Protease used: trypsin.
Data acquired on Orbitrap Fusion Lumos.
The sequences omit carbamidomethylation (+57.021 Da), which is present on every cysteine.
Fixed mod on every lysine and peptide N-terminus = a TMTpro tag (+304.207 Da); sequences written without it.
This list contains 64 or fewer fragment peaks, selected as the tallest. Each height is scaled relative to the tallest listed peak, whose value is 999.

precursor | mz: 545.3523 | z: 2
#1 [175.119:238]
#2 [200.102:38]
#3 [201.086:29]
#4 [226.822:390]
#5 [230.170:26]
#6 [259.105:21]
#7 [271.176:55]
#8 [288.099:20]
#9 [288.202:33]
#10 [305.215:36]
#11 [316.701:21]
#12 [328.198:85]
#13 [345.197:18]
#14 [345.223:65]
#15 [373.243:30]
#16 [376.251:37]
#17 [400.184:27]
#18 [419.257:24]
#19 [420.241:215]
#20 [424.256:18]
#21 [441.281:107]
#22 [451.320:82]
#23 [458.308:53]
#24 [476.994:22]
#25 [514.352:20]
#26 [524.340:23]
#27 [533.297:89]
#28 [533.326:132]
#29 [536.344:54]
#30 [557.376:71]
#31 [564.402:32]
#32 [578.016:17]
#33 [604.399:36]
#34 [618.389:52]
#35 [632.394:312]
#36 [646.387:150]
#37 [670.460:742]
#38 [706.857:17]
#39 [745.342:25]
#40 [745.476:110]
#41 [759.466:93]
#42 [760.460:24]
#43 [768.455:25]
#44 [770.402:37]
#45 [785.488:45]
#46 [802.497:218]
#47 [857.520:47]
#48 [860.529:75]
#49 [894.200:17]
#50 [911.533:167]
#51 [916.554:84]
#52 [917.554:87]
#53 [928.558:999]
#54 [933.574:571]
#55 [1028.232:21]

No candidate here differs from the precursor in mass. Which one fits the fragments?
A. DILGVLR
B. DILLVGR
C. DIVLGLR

DIVLGLR, choice C. The number of matched b and y ions is 7 for A, 5 for B and 11 for C.

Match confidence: 99%
Interpreted peaks:
  175.12 y1
  288.20 y2
  345.22 y3
  458.31 y4
  557.38 y5
  670.46 y6
  420.24 b1
  533.33 b2
  632.39 b3
  745.48 b4
  802.50 b5
  271.18 y2-NH3
  328.20 y3-NH3
  441.28 y4-NH3
  604.40 a3
  536.34 precursor-H2O^2
  305.22 intact tag